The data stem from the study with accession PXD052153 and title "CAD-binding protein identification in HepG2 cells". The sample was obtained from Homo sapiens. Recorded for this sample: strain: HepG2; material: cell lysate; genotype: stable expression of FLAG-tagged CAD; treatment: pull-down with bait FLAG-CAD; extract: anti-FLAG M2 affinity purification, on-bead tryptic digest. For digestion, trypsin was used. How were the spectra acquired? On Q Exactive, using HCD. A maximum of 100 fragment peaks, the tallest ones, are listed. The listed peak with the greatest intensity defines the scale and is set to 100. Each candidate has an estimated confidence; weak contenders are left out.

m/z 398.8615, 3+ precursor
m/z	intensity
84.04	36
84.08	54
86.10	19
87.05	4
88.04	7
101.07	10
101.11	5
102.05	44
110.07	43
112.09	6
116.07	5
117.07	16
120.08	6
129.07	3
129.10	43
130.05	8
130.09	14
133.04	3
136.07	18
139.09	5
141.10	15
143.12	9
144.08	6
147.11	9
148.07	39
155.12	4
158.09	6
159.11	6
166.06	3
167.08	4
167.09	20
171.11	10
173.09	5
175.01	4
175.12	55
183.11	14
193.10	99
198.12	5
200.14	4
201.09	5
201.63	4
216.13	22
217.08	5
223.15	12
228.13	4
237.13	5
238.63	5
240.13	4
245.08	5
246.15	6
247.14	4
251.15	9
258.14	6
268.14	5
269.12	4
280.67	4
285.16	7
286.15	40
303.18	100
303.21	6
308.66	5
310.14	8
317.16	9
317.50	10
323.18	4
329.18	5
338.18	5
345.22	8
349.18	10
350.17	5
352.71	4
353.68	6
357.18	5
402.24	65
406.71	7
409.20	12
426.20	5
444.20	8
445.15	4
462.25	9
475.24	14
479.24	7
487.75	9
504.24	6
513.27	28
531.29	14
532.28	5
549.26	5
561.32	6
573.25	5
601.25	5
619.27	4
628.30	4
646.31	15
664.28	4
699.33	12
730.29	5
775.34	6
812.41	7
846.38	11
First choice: (cam)-YKAEDEVQR - 90%
Monoisotopic mass: 1193.5677 Da
Share of listed intensity explained: 53%
Neutral mass: 1193.563 Da
Labelled peaks: 303.18 (y2) | 193.10 (a1) | 402.24 (y3) | 175.12 (y1) | 84.08 (imm K-NH3) | 102.05 (imm E) | 286.15 (y2-NH3) | 84.04 (imm E-H2O) | 513.27 (y4-H2O) | 136.07 (imm Y) | 646.31 (y5) | 531.29 (y4) | 846.38 (y7) | 101.07 (imm Q) | 349.18 (b2) | 487.75 (y8++) | 444.20 (int. KAED) | 479.24 (y8-NH3++) | 88.04 (imm D) | 285.16 (y2-H2O) | 112.09 (imm R-NH3) | 158.09 (y1-NH3) | 549.26 (b4) | 101.11 (imm K) | 357.18 (int. EVQ) | 329.18 (int. KAE) | 201.63 (y3++) | 628.30 (y5-H2O) | 445.15 (int. AEDE)